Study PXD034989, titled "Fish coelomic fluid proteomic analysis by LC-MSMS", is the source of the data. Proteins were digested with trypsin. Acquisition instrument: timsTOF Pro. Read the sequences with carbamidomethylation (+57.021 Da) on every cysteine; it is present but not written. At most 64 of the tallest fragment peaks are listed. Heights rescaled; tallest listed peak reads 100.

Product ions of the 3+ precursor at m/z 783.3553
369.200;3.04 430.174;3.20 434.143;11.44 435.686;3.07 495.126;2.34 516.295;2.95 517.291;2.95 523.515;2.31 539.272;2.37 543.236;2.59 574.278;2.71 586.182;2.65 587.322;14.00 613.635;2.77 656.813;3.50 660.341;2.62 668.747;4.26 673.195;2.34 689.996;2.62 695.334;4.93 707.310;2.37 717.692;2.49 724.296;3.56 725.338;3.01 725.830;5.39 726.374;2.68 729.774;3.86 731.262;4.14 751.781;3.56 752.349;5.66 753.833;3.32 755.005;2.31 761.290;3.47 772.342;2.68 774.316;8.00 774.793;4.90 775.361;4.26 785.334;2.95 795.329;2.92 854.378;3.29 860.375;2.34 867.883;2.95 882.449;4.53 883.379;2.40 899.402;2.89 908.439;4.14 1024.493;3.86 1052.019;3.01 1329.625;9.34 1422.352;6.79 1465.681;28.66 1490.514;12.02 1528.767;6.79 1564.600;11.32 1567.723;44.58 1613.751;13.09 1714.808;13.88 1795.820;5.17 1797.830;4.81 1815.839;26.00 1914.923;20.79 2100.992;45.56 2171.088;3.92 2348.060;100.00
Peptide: SCWVTTFHGEFNTGHAVQNR 0.90
Calculated mass: 2347.0552 Da
Error: -4.8 ppm
Share of listed intensity explained: 52%
Neutral mass: 2347.044 Da
Peaks accounted for:
m/z 516.295: y(4)
m/z 587.322: y(5)
m/z 882.449: y(8)
m/z 1329.625: y(12)
m/z 1613.751: y(14)
m/z 1714.808: y(15)
m/z 1815.839: y(16)
m/z 908.439: y(16)++
m/z 1914.923: y(17)
m/z 2100.992: y(18)
m/z 434.143: b(3)
m/z 656.813: y(12)-NH3++
m/z 725.338: y(13)-NH3++
m/z 1797.830: y(16)-H2O
m/z 2348.060: prec